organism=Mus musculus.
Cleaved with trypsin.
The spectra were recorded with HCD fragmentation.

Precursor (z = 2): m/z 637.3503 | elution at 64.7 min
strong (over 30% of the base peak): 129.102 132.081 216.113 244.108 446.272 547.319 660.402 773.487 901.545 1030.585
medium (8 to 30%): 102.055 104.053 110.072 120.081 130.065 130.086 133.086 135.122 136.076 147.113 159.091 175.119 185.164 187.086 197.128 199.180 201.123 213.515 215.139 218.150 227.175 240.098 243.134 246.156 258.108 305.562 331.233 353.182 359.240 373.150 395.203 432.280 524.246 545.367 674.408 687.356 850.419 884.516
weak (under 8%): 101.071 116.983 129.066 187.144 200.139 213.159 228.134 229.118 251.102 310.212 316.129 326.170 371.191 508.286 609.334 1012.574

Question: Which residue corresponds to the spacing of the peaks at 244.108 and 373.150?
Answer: The gap amounts to 129.042; the matching residue is glutamate (E) at residue mass 129.043.

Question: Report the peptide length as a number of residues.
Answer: Residue count: 11.

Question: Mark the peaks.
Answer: y1 +R at 175.119, y2 +A at 246.156, y3 +I at 359.240, y4 +S at 446.272, y5 +T at 547.319, y6 +L at 660.402, y7 +L at 773.487, y8 +Q at 901.545, y9 +E at 1030.585, b2 +GW at 244.108, b3 +E at 373.150, y8-NH3 at 884.516, y9-H2O at 1012.574, a2 at 216.113, internal-LT-CO at 187.144, internal-LT-H2O at 197.128, internal-LL-CO at 199.180, internal-SI at 201.123, internal-LT at 215.139, internal-LL at 227.175, internal-EQ-H2O at 240.098, internal-EQ at 258.108, internal-WE at 316.129, internal-EQL-H2O at 353.182, internal-EQL at 371.191, immonium Q at 101.071, immonium E at 102.055, immonium W at 159.091

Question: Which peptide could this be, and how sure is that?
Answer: GWEQLLTSIAR
Match probability: 0.99
Could also be: nothing close

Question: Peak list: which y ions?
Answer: y1, y2, y3, y4, y5, y6, y7, y8 and y9.